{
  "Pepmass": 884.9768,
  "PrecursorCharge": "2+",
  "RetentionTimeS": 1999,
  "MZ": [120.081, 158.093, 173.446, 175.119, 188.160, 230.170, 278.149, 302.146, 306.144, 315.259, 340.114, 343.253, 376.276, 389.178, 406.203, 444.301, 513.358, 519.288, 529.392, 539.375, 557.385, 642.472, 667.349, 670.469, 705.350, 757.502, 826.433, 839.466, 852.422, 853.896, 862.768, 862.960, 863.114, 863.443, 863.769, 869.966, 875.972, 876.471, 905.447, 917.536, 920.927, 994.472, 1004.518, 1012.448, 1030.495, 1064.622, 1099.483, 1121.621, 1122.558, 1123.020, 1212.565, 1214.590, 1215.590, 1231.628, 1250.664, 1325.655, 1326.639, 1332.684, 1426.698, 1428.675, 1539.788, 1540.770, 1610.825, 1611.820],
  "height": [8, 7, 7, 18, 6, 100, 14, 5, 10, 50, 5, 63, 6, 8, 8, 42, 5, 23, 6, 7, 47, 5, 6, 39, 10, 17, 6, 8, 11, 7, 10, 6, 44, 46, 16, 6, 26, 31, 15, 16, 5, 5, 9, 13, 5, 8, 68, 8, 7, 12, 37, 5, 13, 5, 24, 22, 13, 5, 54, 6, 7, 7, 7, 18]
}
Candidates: {"(tmt)-ITLISC(cam)FGEISGSR": 0.99}
Mods: a TMT 6/10/11-plex tag on the N-terminus and carbamidomethylation on C6 | Calculated monoisotopic mass: 1767.9392 Da | Intensity explained: 68% | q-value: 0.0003 | Order not fixed by the main ion series: S11-S13
Assigned peaks:
| m/z | ion |
|---|---|
| 120.081 | imm(F) |
| 158.093 | y1-NH3 |
| 175.119 | y1 |
| 230.170 | intact tag |
| 302.146 | y3-NH3 |
| 315.259 | a1 |
| 343.253 | b1 |
| 389.178 | y4-NH3 |
| 406.203 | y4 |
| 444.301 | b2 |
| 519.288 | y5 |
| 529.392 | a3 |
| 539.375 | b3-H2O |
| 557.385 | b3 |
| 642.472 | a4 |
| 670.469 | b4 |
| 705.350 | y7 |
| 757.502 | b5 |
| 852.422 | y8 |
| 875.972 | parent-H2O(2+) |
| 876.471 | parent-H2O(2+)+i |
| 917.536 | b6 |
| 1012.448 | y9 |
| 1099.483 | y10 |
| 1121.621 | b8 |
| 1212.565 | y11 |
| 1250.664 | b9 |
| 1325.655 | y12 |
| 1426.698 | y13 |

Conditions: Organism(s): Arabidopsis thaliana. Recorded for this sample: material: seedling. The digestion used trypsin. Peptides were fragmented with HCD and the spectra were recorded on Q Exactive.